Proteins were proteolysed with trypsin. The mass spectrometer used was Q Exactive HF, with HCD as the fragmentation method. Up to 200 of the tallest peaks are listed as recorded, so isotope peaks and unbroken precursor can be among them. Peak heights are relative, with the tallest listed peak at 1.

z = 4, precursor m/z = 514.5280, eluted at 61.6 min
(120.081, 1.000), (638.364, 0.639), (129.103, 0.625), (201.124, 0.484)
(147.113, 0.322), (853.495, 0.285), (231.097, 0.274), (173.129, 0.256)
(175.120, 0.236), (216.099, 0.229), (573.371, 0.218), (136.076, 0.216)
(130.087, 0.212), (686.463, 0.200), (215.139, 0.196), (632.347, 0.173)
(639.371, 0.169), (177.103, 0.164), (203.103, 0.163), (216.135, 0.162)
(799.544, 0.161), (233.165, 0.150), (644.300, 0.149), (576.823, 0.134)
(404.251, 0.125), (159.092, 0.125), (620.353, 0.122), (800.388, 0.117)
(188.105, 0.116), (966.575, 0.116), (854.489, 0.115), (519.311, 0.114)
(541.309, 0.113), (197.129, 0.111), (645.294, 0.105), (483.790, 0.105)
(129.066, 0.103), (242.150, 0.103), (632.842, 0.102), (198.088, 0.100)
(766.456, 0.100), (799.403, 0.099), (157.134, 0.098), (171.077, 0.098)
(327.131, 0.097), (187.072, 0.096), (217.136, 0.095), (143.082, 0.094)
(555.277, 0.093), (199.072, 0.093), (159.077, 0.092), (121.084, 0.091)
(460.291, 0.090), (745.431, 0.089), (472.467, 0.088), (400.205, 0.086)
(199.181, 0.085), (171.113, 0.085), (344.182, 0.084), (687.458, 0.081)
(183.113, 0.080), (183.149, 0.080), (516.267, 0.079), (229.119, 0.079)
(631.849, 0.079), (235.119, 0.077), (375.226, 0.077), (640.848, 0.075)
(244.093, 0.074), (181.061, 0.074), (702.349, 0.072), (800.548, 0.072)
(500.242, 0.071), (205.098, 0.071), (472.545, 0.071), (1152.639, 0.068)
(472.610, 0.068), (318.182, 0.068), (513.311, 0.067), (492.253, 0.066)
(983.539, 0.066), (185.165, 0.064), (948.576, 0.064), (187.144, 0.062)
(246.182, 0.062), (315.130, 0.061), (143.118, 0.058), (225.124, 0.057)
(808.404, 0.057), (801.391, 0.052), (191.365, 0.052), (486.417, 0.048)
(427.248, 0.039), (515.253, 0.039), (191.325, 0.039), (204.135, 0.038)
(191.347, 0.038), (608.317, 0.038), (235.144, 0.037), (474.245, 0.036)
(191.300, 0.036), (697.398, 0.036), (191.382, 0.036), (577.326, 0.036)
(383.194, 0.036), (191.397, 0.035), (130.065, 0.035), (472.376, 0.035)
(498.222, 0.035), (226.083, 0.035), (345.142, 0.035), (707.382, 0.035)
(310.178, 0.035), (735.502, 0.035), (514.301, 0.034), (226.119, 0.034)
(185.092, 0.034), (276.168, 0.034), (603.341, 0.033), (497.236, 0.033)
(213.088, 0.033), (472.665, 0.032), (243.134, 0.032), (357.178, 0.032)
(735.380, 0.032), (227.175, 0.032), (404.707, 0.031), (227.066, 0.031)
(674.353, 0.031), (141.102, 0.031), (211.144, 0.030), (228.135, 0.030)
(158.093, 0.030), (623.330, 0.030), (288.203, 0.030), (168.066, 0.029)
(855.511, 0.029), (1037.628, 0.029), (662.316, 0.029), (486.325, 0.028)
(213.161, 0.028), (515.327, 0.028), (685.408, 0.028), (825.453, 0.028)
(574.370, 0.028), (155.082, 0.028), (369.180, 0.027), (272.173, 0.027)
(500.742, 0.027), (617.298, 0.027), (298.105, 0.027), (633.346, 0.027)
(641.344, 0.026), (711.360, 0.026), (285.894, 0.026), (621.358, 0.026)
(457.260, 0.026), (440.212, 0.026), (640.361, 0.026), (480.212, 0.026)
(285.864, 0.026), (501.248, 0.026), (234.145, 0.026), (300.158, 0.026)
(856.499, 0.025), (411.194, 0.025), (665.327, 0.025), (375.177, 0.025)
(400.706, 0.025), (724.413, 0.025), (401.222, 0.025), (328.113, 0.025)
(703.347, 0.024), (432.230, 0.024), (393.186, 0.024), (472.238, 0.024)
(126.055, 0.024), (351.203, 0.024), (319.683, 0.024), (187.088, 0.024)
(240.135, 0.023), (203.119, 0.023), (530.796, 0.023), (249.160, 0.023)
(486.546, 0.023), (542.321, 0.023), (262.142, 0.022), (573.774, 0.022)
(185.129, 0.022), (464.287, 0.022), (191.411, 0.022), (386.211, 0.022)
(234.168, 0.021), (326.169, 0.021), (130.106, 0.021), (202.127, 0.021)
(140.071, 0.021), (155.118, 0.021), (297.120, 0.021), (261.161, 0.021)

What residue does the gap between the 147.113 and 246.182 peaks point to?
Gap of 99.069 observed, consistent with residue mass 99.068 for valine (V).

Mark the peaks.
y1 at 147.113, y2 at 246.182, y4 at 404.251, y5 at 541.309, y6 at 638.364, y6^2 at 319.683, y7 at 766.456, y8 at 853.495, y8^2 at 427.248, y9 at 966.575, y9^2 at 483.790, y10^2 at 519.311, y11 at 1152.639, y11^2 at 576.823, y12^2 at 640.848, y13^2 at 697.398, b2 at 216.099, b3 at 345.142, b6 at 662.316, y1-H2O at 129.103, y1-NH3 at 130.087, y6-H2O at 620.353, y12-H2O^2 at 631.849, y12-NH3^2 at 632.347, b2-H2O at 198.088, b2-NH3 at 199.072, b3-H2O at 327.131, b3-NH3 at 328.113, b4-H2O at 440.212, b5-H2O at 497.236, b5-NH3 at 498.222, b6-H2O at 644.300, b6-NH3 at 645.294, a2 at 188.105, int IG-CO at 143.118, int AL-CO at 157.134, int GT at 159.077, int IG at 171.113, int LS-CO at 173.129, int GF-CO at 177.103, int LS-H2O at 183.113, int AL at 185.129, int DA at 187.072, int LS at 201.124, int TE-CO at 203.103, int GF at 205.098, int TE-H2O at 213.088, int EI-CO at 215.139, int SK at 216.135, int EI-H2O at 225.124, int TE at 231.097, int FL-CO at 233.165, int PH at 235.119, int LQ at 242.150, int EI at 243.134, int QD at 244.093, int FL at 261.161, int EIG at 300.158, int QDA at 315.130, int IGF at 318.182, int TEI-H2O at 326.169, int TEI at 344.182, int LQD at 357.178, int PHGT at 393.186, imm. F at 120.081, imm. F 13C at 121.084, y1-H2O 13C at 130.106, int LS 13C at 202.127, int FL-CO 13C at 234.168, y11^2 13C at 577.326, y6-H2O 13C at 621.358, y6 13C at 639.371, y12^2 13C at 641.344

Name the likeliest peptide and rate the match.
NTEIGFLQDALSKPHGTVK
Estimated probability: 99%
Also possible: nothing close

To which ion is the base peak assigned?
The peak at m/z 120.081 comes from imm. F, that is, the immonium ion of phenylalanine.

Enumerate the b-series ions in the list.
b2, b3 and b6.